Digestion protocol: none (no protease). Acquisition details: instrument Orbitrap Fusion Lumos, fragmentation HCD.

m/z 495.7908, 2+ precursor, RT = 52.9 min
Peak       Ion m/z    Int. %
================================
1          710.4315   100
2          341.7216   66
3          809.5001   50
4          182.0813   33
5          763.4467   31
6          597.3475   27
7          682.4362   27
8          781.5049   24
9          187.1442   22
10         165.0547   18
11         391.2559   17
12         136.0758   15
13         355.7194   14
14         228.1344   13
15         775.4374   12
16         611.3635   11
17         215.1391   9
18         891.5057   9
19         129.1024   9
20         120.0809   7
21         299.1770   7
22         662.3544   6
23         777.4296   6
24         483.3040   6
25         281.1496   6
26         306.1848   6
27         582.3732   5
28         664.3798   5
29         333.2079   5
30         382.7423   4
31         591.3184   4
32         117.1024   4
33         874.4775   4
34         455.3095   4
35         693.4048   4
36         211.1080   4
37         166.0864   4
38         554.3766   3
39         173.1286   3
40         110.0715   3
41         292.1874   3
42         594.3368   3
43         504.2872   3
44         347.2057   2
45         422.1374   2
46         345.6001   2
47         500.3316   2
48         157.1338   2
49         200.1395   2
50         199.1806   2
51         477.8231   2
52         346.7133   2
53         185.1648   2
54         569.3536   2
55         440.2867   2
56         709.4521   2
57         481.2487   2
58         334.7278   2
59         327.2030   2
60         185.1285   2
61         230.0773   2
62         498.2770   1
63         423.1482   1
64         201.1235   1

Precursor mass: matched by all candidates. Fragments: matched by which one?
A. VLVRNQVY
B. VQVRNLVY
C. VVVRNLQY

Option B. How many b and y ions match? 7 for A, 13 for B and 3 for C.

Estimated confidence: 99%
Identified fragments:
710.4315,b6
809.5001,b7
182.0813,y1
763.4467,y6
597.3475,b5
682.4362,a6
781.5049,a7
136.0758,Y immonium
355.7194,b6++
228.1344,b2
891.5057,y7
299.1770,b5++
483.3040,b4
281.1496,y2
664.3798,y5
874.4775,y7-NH3
455.3095,a4
693.4048,b6-NH3
211.1080,b2-NH3
347.2057,b6-NH3++
200.1395,a2
346.7133,b6-H2O++
569.3536,a5
327.2030,b3
498.2770,int. QVRN